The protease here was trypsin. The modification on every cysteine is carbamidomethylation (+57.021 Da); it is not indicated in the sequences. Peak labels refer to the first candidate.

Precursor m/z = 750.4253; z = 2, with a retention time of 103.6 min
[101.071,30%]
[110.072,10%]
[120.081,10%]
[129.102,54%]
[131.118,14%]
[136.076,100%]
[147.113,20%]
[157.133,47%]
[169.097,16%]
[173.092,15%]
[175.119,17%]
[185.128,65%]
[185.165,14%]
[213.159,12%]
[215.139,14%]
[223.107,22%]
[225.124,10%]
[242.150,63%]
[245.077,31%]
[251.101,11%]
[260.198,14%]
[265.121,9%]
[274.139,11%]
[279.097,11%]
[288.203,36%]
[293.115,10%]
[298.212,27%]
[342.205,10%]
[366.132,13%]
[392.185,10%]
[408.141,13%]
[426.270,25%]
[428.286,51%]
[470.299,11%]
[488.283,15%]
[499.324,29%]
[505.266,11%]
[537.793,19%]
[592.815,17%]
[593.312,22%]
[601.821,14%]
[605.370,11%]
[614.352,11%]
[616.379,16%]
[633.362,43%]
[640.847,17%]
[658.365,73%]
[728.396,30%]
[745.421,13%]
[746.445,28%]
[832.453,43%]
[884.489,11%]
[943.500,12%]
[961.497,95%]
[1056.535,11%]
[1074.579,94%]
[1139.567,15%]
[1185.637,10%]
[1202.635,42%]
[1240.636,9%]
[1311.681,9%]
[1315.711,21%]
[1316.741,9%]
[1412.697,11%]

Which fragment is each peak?
- 101.071: immonium Q
- 157.133: a2
- 175.119: y1
- 185.128: b2
- 242.150: int. LQ
- 288.203: y2
- 298.212: b3
- 426.270: b4
- 488.283: y4
- 537.793: y9^2
- 592.815: y10-18^2
- 593.312: y10-17^2
- 601.821: y10^2
- 616.379: y5
- 658.365: y11^2
- 728.396: y6-17
- 745.421: y6
- 832.453: y7
- 961.497: y8
- 1074.579: y9
- 1202.635: y10
- 1315.711: y11

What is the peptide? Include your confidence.
AILQIESEKAELR [confident, 99%]

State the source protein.
NADH dehydrogenase [ubiquinone] 1 beta subcomplex subunit 5, mitochondrial (Ndufb5, Q9CQH3), residues 138 to 150.